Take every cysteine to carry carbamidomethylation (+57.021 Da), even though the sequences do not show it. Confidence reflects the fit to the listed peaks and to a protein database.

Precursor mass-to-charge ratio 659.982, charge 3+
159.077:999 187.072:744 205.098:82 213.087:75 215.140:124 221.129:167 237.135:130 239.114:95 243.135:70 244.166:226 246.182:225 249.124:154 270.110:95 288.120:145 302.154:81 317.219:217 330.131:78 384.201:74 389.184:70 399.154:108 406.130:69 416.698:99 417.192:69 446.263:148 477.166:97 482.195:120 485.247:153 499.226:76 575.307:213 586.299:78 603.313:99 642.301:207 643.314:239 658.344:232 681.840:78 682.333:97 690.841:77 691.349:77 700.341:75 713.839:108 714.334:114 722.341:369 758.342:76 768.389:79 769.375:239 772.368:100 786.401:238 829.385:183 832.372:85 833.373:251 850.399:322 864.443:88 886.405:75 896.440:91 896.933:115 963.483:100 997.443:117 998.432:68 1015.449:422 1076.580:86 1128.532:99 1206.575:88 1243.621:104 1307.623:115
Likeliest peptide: GETFVHTNELQM[Oxidation]EEAVK
Conf.: 0.99
Modifications: oxidation on M12 | Explained intensity: 72% | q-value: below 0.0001
Ions assigned: a2 159.077 | b2 187.072 | int(EL-28) 215.140 | int(TF-28) 221.129 | int(VH) 237.135 | int(HT) 239.114 | int(EL) 243.135 | y2 246.182 | int(TF) 249.124 | b3-18 270.110 | b3 288.120 | y3 317.219 | int(EEA) 330.131 | int(FVH) 384.201 | int(LQM[Oxidation]) 389.184 | int(M[Oxidation]EE) 406.130 | y7-18^2 416.698 | y7-17^2 417.192 | y4 446.263 | int(M[Oxidation]EEA) 477.166 | b9-18^2 499.226 | y5 575.307 | y6-64 658.344 | y12-18^2 713.839 | y12-17^2 714.334 | y6 722.341 | b7 772.368 | y7-64 786.401 | y7-17 833.373 | y7 850.399 | b8 886.405 | y15^2 896.440 | y8 963.483 | b9-18 997.443 | b9-17 998.432 | b9 1015.449 | b10 1128.532 | y10 1206.575 | y11-64 1243.621 | y11 1307.623

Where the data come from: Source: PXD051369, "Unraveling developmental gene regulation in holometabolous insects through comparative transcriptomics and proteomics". This one is from Bombyx mori. Conditions of this sample: material: whole animal; time: pupa, day 3 post-pupation; stage: pupa. Proteolysis: trypsin. Spectra were acquired by HCD fragmentation; the instrument was Orbitrap Exploris 480.